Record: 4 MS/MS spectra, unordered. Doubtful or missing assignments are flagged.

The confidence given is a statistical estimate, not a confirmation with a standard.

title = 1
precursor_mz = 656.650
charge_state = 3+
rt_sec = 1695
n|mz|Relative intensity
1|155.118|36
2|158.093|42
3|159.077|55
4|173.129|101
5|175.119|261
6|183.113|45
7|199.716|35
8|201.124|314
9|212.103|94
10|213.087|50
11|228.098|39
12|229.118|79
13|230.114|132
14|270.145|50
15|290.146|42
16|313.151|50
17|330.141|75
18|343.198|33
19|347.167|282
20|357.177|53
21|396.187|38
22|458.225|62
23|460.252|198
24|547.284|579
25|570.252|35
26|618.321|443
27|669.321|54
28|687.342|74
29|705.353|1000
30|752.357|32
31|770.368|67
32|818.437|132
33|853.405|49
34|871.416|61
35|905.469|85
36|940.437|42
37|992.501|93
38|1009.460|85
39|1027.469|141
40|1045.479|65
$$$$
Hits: unknown
Measured neutral mass: 1966.928 Da

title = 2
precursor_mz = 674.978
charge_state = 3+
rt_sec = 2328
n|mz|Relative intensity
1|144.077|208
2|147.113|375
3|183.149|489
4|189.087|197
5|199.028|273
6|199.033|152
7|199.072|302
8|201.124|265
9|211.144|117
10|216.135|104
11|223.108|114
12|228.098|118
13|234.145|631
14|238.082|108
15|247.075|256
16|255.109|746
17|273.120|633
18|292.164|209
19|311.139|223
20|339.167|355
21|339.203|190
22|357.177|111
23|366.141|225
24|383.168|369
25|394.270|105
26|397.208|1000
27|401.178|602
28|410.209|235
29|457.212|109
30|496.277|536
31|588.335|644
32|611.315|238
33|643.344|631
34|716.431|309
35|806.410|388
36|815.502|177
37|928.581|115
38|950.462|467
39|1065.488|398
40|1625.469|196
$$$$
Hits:
* [Carbamidomethyl]-NTQPIMDTDGSYFVYSK, 0.75
Measured neutral mass: 2021.912 Da
Fragment matches:
  397.208 y3
  255.109 b2-H2O
  273.120 b2
  234.145 y2
  643.344 y5
  401.178 b3
  496.277 y4
  183.149 int(PI-CO)
  950.462 y8
  1065.488 y9
  806.410 y6
  147.113 y1
  383.168 b3-H2O
  247.075 int(MD)
  611.315 b5
  410.209 int(YFV)
  311.139 int(YF)
  144.077 a1
  339.203 int(QPI)
  211.144 int(PI)
  457.212 int(PIMD)
  216.135 y2-H2O

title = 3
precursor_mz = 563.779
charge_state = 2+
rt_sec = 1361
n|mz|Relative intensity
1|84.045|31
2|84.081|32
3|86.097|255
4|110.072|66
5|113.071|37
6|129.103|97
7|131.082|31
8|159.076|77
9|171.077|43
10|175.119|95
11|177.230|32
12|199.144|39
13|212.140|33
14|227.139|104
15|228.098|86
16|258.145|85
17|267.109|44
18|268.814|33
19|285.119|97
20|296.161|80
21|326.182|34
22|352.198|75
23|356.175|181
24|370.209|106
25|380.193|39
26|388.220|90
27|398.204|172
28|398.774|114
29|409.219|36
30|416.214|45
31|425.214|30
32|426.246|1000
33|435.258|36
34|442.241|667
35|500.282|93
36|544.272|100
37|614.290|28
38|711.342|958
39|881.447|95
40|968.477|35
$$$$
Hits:
* GTSGLPGDP[Oxidation]GPR, 0.65
Measured neutral mass: 1125.543 Da
Fragment matches:
  711.342 y7
  442.241 y4
  86.097 immonium L/I
  356.175 y7++
  398.204 b5-H2O
  285.119 b4-H2O
  175.119 y1
  881.447 y9
  388.220 a5
  228.098 b3-H2O
  258.145 int(SGL)
  159.076 b2
  416.214 b5
  171.077 int(P[Oxidation]G)
  968.477 y10
  131.082 a2
  425.214 y4-NH3
  614.290 y6

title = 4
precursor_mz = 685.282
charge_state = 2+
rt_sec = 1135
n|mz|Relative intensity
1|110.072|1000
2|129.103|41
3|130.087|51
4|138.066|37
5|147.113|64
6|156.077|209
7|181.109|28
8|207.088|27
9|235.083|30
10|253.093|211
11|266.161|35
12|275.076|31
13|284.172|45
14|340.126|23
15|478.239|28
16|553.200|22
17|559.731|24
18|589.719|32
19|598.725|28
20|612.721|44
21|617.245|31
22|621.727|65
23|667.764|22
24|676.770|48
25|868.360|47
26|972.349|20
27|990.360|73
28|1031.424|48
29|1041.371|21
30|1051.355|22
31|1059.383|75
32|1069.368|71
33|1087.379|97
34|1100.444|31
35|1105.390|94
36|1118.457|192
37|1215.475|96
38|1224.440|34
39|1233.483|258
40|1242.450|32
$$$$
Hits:
* HNSYTC[Carbamidomethyl]EATHK plus a sodium ion in place of a proton (+21.982 Da), site not determined, 0.90
Measured neutral mass: 1368.549 Da
Fragment matches:
  110.072 immonium H
  1118.457 y9
  1215.475 y10-NH3
  1069.368 b9-NH3
  147.113 y1
  130.087 y1-NH3
  1031.424 y8
  676.770 precursor-NH3++
  868.360 y7
  284.172 y2
  129.103 y1-H2O
  266.161 y2-H2O
  1100.444 y9-H2O
  235.083 b2-NH3
  559.731 y9++

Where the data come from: The protease here was trypsin. For these measurements the instrument was Q Exactive HF and fragmentation was done by CID.